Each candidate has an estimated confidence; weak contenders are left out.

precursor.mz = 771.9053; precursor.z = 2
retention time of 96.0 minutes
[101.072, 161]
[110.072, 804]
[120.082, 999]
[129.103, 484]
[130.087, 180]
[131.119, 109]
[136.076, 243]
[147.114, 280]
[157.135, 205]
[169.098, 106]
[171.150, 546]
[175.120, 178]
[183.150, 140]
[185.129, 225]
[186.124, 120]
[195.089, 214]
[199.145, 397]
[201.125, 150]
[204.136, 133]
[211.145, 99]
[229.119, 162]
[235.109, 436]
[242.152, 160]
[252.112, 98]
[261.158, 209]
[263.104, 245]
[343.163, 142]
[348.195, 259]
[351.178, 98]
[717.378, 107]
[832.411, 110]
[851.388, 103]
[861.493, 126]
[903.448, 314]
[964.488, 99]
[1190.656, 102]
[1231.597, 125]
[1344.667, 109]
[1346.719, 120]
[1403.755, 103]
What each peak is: 147.114: y1 +K, 261.158: y2 +N, 717.378: y6, 832.411: y7 +D, 903.448: y8 +A, 1231.597: y11 +DNV, 1344.667: y12 +L, 199.145: b2 +VV, 129.103: y1-H2O, 130.087: y1-NH3, 171.150: a2, 343.163: int. LDN
Candidate sequences: {"VVLDNVADLDDINK": "99%"}
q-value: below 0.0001 | Protein's organism: Candida albicans | Measured neutral mass: 1541.796 Da | Order not fixed by the main ion series: D4-V6, L9-I12

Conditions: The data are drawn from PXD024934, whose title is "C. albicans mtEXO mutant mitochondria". The material is from Candida albicans. Protein digestion was performed with trypsin. MS/MS on LTQ Orbitrap Elite, fragmentation by HCD.